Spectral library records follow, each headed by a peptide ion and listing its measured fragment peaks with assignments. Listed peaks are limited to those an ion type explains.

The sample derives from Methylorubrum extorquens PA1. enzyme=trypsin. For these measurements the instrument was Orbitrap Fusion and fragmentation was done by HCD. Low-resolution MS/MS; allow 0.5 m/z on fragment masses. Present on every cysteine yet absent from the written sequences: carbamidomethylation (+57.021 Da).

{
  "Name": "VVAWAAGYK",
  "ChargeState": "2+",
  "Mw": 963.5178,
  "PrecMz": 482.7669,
  "masses": [147.14, 159.17, 171.16, 199.15, 255.08, 270.16, 310.13, 367.18, 438.25, 509.31, 695.42, 696.39, 766.40, 767.42, 865.58],
  "heights": [45, 52, 999, 346, 300, 46, 60, 106, 144, 195, 183, 59, 512, 166, 51],
  "ann": ["y1", "imm(W)", "a2", "b2", "y5++", "b3", "y2", "y3", "y4", "y5", "y6", "y6 isotope", "y7", "y7 isotope", "y8"]
}
Reliability: very high, 99%